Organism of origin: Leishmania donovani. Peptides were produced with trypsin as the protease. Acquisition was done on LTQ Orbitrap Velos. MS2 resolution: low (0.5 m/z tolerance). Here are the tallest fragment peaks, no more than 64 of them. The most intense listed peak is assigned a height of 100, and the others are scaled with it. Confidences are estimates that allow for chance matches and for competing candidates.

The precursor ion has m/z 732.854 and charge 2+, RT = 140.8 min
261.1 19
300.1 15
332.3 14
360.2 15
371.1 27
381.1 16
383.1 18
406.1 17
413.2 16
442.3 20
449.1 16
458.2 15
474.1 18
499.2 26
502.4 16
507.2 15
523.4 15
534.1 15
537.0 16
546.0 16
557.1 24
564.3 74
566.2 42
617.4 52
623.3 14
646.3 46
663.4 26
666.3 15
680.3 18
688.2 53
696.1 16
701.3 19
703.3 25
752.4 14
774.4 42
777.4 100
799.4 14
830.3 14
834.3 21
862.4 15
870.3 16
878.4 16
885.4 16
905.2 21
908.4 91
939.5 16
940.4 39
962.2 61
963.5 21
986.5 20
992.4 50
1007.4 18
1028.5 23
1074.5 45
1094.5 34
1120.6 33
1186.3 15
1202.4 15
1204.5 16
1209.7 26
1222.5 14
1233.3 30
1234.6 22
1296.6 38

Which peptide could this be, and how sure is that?
APSDWMGGVGFVNK (secure)

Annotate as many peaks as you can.
261.1: y(2); 360.2: y(3); 507.2: y(4); 564.3: y(5); 663.4: y(6); 777.4: y(8); 908.4: y(9); 1094.5: y(10); 1296.6: y(12); 371.1: b(4); 557.1: b(5); 688.2: b(6); 1204.5: b(12); 646.3: y(6)-NH3; 940.4: b(10)-H2O

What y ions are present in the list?
y2, y3, y4, y5, y6, y8, y9, y10 and y12.

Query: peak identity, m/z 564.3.
Ion: y(5). m/z: 564.3. Corresponds to the last 5 residues (GFVNK), charge 1+.